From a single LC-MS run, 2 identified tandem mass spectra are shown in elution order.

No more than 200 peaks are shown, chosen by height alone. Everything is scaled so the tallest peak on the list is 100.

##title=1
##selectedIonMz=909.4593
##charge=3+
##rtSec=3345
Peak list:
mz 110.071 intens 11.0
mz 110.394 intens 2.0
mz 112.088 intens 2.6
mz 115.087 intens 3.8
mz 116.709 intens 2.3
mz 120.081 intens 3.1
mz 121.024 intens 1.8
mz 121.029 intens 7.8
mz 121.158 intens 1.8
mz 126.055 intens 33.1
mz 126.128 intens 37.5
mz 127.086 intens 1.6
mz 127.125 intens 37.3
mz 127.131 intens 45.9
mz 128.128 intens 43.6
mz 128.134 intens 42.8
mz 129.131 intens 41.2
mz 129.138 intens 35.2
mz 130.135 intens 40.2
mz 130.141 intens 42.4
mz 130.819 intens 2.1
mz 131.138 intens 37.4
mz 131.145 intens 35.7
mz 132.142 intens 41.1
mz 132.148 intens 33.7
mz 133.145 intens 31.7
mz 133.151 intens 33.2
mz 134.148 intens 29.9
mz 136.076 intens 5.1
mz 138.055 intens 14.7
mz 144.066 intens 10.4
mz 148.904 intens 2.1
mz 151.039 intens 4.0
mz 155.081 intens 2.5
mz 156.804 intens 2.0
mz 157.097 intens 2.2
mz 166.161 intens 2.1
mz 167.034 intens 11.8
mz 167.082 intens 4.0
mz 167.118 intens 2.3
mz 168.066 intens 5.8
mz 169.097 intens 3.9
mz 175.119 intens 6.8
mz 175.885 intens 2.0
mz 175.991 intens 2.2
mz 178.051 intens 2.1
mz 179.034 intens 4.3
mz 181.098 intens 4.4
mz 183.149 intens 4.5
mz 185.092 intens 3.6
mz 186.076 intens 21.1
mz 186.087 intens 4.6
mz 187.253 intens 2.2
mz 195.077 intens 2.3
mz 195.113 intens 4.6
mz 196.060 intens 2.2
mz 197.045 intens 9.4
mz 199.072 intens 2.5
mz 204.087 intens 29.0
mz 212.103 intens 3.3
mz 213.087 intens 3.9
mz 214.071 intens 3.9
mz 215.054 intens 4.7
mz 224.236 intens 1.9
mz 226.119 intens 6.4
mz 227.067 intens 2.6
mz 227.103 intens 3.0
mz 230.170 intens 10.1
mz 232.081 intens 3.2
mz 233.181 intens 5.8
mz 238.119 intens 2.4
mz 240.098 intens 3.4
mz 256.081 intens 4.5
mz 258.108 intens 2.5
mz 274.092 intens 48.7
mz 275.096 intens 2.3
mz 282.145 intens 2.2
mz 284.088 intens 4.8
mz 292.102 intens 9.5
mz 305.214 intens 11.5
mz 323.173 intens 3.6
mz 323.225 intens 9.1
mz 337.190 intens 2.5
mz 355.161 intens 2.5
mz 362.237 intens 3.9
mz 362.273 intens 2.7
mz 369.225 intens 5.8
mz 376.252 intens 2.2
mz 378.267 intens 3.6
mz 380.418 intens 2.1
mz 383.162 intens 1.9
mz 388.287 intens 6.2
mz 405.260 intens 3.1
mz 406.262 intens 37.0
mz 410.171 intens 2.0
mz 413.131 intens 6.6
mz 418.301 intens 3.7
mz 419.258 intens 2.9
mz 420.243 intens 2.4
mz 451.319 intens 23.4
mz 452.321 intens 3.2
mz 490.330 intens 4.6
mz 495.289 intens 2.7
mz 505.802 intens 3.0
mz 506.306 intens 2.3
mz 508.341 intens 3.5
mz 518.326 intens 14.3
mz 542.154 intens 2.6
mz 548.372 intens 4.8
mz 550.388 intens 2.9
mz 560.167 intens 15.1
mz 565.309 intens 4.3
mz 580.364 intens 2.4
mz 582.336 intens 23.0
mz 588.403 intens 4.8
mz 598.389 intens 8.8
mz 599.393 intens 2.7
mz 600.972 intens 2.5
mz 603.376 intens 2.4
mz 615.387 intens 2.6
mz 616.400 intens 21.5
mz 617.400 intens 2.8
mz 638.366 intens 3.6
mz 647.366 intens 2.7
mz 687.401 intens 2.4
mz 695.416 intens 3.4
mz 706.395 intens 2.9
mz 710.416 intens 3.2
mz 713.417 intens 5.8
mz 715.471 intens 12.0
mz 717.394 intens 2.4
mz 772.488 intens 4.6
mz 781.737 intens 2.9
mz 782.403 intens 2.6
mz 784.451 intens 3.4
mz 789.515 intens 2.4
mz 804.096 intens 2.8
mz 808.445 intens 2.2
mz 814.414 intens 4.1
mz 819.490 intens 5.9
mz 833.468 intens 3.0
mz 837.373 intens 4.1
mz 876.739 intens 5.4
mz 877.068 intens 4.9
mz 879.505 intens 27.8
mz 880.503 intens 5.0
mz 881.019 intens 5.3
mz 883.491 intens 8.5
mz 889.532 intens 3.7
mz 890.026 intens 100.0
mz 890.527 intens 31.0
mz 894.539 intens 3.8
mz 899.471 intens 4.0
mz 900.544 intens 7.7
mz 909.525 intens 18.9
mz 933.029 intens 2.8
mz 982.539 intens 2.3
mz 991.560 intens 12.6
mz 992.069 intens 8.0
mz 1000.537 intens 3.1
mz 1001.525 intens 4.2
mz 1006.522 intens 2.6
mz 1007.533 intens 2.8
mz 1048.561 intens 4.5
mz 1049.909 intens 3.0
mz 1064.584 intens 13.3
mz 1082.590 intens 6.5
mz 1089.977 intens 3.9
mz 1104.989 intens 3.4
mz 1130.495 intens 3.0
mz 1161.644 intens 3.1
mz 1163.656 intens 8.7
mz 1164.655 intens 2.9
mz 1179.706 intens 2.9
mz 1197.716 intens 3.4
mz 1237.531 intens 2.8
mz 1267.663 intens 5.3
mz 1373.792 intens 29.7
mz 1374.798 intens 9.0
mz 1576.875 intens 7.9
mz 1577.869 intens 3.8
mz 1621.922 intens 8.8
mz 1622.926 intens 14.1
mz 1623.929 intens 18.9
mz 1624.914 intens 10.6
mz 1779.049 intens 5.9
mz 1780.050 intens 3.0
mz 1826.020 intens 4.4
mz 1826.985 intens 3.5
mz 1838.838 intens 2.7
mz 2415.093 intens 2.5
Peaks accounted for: 175.119 (y1 +R), 582.336 (y6), 695.416 (y7 +I), 879.505 (y9 +PS), 1064.584 (y11 +GQ), 1163.656 (y12 +V), 1373.792 (y14 +PI), 406.262 (b1 +(+304.21)-T), 616.400 (b3 +PI), 715.471 (b4 +V), 772.488 (b5 +G), 900.544 (b6 +Q), 1197.716 (b9 +PSI), 565.309 (y6-NH3), 598.389 (b3-H2O), 378.267 (a1), 588.403 (a3), 138.055 (HexNAc fragment oxonium), 144.066 (HexNAc fragment oxonium), 168.066 (HexNAc-2H2O oxonium), 186.076 (HexNAc-H2O oxonium), 204.087 (HexNAc oxonium), 274.092 (NeuAc-H2O oxonium), 292.102 (NeuAc oxonium), 890.026 (Y0++), 991.560 (Y1++), 1779.049 (Y0), 127.086 (internal-PG-CO), 155.081 (internal-PG), 157.097 (internal-VG), 167.082 (internal-PS-H2O), 185.092 (internal-PS), 186.087 (internal-GQ), 212.103 (internal-PGG), 226.119 (internal-QP), 495.289 (internal-PIVGQ), 112.088 (imm(R-NH3)), 305.214 (intact tag), 126.128 (reporter ion), 127.125 (reporter ion), 127.131 (reporter ion), 128.128 (reporter ion), 128.134 (reporter ion), 129.131 (reporter ion), 129.138 (reporter ion), 130.135 (reporter ion), 130.141 (reporter ion), 131.138 (reporter ion), 131.145 (reporter ion), 132.142 (reporter ion), 132.148 (reporter ion), 133.145 (reporter ion), 133.151 (reporter ion), 134.148 (reporter ion), 275.096 (NeuAc-H2O oxonium M+1), 599.393 (b3-H2O M+1), 617.400 (b3 M+1), 880.503 (y9 M+1), 890.527 (Y0++ M+1), 992.069 (Y1++ M+1), 1164.655 (y12 M+1), 1374.798 (y14 M+1), 1780.050 (Y0 M+1)
Top hit: (+304.21)-TPIVGQPSIPGGPVR and O-linked sugar of composition HexNAc1Hex1NeuAc2 (+947.323 Da), position not fixed by the fragments [very likely, 90%]
Measured neutral mass: 2725.356 Da

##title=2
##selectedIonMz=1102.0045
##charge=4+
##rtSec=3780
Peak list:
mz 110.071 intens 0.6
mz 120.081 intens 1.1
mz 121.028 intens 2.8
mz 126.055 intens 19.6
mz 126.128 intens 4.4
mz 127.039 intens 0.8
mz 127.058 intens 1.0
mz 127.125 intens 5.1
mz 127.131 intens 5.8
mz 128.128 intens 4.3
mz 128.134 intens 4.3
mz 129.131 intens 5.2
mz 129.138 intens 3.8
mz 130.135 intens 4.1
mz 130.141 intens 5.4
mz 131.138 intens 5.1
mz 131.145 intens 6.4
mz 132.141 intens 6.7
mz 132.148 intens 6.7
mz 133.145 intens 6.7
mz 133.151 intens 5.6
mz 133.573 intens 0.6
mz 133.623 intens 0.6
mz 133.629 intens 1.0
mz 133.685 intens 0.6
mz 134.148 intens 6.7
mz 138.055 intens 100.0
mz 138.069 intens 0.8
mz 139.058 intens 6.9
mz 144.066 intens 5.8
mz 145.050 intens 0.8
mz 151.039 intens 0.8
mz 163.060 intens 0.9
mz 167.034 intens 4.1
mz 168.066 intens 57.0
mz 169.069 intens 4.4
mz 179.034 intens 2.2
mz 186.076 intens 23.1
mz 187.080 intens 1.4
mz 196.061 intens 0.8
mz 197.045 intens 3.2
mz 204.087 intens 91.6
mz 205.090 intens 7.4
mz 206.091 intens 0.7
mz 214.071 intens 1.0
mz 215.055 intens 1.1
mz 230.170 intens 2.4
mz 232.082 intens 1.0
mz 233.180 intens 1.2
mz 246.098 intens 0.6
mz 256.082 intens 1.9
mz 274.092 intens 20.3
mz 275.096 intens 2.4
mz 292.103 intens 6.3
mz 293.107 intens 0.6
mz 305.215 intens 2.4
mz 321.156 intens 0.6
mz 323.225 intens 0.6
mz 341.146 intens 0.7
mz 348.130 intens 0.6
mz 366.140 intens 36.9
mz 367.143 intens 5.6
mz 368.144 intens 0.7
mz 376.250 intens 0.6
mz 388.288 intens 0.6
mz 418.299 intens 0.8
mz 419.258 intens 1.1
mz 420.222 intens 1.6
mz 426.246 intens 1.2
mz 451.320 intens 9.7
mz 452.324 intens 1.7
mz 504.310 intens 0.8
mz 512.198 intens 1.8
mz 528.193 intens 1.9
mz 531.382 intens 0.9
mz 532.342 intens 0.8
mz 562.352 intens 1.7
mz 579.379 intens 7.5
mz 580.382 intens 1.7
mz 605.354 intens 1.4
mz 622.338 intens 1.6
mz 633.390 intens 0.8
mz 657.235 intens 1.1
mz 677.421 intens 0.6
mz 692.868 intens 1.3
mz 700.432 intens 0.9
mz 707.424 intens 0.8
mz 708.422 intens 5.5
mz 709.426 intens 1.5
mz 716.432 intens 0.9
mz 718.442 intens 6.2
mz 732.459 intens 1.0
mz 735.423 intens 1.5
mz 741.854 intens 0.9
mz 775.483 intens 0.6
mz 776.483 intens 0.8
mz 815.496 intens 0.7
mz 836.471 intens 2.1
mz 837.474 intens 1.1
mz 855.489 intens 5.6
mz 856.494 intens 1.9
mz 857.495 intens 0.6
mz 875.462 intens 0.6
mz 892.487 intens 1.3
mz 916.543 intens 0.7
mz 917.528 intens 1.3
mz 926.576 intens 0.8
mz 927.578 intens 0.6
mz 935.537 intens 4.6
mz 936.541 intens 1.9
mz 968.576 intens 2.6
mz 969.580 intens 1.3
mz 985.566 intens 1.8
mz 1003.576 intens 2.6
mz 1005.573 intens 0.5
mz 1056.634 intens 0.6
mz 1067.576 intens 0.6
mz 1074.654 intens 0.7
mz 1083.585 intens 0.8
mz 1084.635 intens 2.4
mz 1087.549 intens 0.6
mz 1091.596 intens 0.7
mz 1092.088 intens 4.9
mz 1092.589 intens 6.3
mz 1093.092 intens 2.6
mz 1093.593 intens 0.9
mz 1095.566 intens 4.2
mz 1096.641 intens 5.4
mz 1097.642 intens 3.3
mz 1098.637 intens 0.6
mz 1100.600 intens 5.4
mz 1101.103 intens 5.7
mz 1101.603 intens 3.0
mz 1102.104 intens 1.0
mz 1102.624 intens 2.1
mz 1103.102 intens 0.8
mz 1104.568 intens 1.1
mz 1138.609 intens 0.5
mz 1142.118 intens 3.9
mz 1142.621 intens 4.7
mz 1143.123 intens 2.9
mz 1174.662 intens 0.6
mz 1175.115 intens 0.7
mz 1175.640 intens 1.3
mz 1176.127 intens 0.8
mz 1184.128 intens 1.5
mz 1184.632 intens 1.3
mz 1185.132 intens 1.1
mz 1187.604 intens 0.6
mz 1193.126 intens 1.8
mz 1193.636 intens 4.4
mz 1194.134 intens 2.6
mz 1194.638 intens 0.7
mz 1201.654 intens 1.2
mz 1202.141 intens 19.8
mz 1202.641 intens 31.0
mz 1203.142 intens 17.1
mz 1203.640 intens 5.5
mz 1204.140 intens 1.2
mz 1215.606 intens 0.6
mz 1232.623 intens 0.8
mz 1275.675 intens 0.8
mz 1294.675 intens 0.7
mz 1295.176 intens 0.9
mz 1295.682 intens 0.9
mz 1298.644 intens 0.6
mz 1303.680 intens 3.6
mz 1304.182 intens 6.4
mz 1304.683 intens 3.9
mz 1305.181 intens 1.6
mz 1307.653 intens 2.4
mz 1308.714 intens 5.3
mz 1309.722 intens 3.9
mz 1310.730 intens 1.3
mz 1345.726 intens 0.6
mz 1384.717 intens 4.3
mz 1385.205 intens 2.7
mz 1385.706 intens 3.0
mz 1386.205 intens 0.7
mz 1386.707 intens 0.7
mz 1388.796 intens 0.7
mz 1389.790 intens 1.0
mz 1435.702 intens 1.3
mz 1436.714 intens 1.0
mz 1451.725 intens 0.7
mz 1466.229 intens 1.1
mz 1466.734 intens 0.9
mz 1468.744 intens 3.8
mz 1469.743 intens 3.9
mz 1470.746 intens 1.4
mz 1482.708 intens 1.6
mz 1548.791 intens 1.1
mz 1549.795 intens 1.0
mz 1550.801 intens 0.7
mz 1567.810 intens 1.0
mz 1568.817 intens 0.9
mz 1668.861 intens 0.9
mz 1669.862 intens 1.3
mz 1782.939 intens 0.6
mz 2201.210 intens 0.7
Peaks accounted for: 451.320 (y1 +K(+304.21)), 579.379 (y2 +Q), 708.422 (y3 +E), 855.489 (y4 +F), 968.576 (y5 +L), 1096.641 (y7 +GA), 1308.714 (y9 +PD), 1468.744 (y10 +C(+57.02)), 1567.810 (y11 +V), 419.258 (b1 +(+304.21)-N), 732.459 (b4 +LTV), 892.487 (b5 +C(+57.02)), 1104.568 (b7 +PD), 562.352 (y2-NH3), 837.474 (y4-H2O), 138.055 (HexNAc fragment oxonium), 144.066 (HexNAc fragment oxonium), 168.066 (HexNAc-2H2O oxonium), 186.076 (HexNAc-H2O oxonium), 204.087 (HexNAc oxonium), 274.092 (NeuAc-H2O oxonium), 292.103 (NeuAc oxonium), 366.140 (HexHexNAc oxonium), 528.193 (Hex2HexNAc oxonium), 657.235 (HexHexNAcNeuAc oxonium), 1202.141 (Y1++), 1303.680 (Y2++), 1384.717 (Y3++), 341.146 (internal-PDGA), 120.081 (imm(F)), 305.215 (intact tag), 126.128 (reporter ion), 127.125 (reporter ion), 127.131 (reporter ion), 128.128 (reporter ion), 128.134 (reporter ion), 129.131 (reporter ion), 129.138 (reporter ion), 130.135 (reporter ion), 130.141 (reporter ion), 131.138 (reporter ion), 131.145 (reporter ion), 132.141 (reporter ion), 132.148 (reporter ion), 133.145 (reporter ion), 133.151 (reporter ion), 134.148 (reporter ion), 139.058 (HexNAc fragment oxonium M+1), 169.069 (HexNAc-2H2O oxonium M+1), 187.080 (HexNAc-H2O oxonium M+1), 205.090 (HexNAc oxonium M+1), 206.091 (HexNAc oxonium M+2), 275.096 (NeuAc-H2O oxonium M+1), 293.107 (NeuAc oxonium M+1), 367.143 (HexHexNAc oxonium M+1), 368.144 (HexHexNAc oxonium M+2), 452.324 (y1 M+1), 580.382 (y2 M+1), 709.426 (y3 M+1), 856.494 (y4 M+1), 857.495 (y4 M+2), 969.580 (y5 M+1), 1097.642 (y7 M+1), 1098.637 (y7 M+2), 1202.641 (Y1++ M+1), 1203.142 (Y1++ M+2), 1203.640 (Y1++ M+3), 1304.182 (Y2++ M+1), 1304.683 (Y2++ M+2), 1305.181 (Y2++ M+3), 1309.722 (y9 M+1), 1310.730 (y9 M+2), 1469.743 (y10 M+1), 1470.746 (y10 M+2), 1568.817 (y11 M+1)
Top hit: (+304.21)-NLTVC(+57.02)PDGALFEQK(+304.21) with an N-glycan of about 2205 Da, composition not settled [very likely, 90%]
Measured neutral mass: 4403.989 Da

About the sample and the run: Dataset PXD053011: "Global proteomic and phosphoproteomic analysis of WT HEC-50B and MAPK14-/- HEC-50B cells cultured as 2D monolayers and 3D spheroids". Species sampled: Homo sapiens. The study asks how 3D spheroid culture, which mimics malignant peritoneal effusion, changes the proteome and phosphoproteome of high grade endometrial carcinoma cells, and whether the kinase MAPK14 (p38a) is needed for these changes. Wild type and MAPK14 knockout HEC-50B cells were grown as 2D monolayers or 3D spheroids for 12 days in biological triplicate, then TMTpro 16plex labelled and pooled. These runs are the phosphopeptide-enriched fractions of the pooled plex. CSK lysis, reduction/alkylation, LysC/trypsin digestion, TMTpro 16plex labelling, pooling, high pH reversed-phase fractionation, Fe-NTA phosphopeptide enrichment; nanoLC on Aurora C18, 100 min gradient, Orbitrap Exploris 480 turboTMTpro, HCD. Sample conditions: strain: HEC-50B; material: cells; time: 12 days culture; extract: phosphopeptides (Fe-NTA enrichment); mixed conditions: wild type and MAPK14 knockout, 2D monolayer and 3D spheroid; fraction: 4. Protease: trypsin. Acquisition: HCD on Orbitrap Exploris 480.